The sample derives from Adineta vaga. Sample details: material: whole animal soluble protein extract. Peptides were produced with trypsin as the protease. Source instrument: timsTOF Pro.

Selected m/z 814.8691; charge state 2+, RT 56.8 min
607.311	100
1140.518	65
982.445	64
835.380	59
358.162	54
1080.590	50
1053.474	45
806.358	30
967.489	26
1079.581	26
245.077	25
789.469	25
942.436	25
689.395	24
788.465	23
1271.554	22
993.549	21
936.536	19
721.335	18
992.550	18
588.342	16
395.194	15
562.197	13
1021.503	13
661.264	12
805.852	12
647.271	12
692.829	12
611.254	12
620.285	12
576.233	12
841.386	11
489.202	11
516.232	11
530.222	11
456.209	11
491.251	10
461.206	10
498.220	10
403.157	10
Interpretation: EDLMSAFNTEDQTK, probable
Precursor mass error: +12.3 ppm
Share of listed intensity explained: 49%
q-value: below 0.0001
Measured neutral mass: 1627.724 Da
Matched peaks: b2 = 245.077; b3 = 358.162; a4 = 461.206; b4 = 489.202; y4 = 491.251; b5 = 576.233; y5 = 620.285; b6 = 647.271; y12(2+) = 692.829; y6 = 721.335; prec-H2O(2+) = 805.852; prec-NH3(2+) = 806.358; y7 = 835.380; y8 = 982.445; y9 = 1053.474; y10 = 1140.518; y11 = 1271.554